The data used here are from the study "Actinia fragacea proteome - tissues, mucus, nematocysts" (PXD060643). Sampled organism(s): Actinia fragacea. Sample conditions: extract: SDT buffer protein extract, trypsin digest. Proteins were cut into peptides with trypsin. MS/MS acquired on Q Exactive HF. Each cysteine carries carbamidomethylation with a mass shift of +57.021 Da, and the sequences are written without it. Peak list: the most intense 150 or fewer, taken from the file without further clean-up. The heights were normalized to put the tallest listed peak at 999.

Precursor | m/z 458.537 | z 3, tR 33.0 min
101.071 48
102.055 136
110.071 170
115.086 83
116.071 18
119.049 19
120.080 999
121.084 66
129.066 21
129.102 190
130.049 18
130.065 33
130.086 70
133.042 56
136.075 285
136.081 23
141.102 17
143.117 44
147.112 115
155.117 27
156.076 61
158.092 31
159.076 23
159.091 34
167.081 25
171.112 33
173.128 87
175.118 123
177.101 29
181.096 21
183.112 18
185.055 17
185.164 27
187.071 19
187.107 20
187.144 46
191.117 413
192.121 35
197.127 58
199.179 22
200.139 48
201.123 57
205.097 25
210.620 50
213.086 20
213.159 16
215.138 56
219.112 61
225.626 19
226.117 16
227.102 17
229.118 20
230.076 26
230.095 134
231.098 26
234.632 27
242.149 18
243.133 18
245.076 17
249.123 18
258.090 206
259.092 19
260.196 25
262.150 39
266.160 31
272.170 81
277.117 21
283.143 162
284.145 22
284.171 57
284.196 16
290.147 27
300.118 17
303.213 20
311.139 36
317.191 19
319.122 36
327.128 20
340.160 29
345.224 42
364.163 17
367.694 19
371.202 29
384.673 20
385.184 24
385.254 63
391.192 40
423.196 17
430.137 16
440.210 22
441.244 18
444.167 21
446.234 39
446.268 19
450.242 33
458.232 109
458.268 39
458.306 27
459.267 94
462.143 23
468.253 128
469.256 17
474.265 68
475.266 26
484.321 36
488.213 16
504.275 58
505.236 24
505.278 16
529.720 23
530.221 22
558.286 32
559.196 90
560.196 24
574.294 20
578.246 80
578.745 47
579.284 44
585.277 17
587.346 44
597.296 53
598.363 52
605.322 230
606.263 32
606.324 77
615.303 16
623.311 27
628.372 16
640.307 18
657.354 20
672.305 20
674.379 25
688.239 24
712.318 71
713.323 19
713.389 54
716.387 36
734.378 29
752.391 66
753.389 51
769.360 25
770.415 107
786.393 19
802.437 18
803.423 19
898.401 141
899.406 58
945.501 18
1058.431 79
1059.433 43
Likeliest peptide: AFPCWDEPSHK
Match probability: 99%
Modifications: only the fixed ones; Chemical formula: C62H84N16O18S; Matched intensity: 44%; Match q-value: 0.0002; Protein match: Aminopeptidase (LOC116307796, A0A6P8J852); Position in protein: 185-195; Precursor neutral mass: 1372.589 Da; Order not fixed by the main ion series: A1-F2
Matched peaks: imm E at 102.055, imm H at 110.071, imm F at 120.080, imm F iso1 at 121.084, y1-H2O at 129.102, y1-NH3 at 130.086, imm C(cam) at 133.042, y1 at 147.112, imm W at 159.091, y3-H2O²⁺ at 177.101, a2 at 191.117, a2 iso1 at 192.121, b2 at 219.112, y4-H2O²⁺ at 225.626, y4-NH3²⁺ at 226.117, y4²⁺ at 234.632, y2-H2O at 266.160, y2 at 284.171, y5-H2O²⁺ at 290.147, y3 at 371.202, int. PCW at 444.167, y4-H2O at 450.242, int. CWD at 462.143, y4 at 468.253, y4 iso1 at 469.256, y8²⁺ at 529.720, y8²⁺ iso1 at 530.221, int. PCWD at 559.196, int. PCWD iso1 at 560.196, y9²⁺ at 578.246, y9²⁺ iso1 at 578.745, y5-H2O at 579.284, y5 at 597.296, int. PCWDE at 688.239, y6 at 712.318, y6 iso1 at 713.323, y7 at 898.401, y7 iso1 at 899.406, y8 at 1058.431, y8 iso1 at 1059.433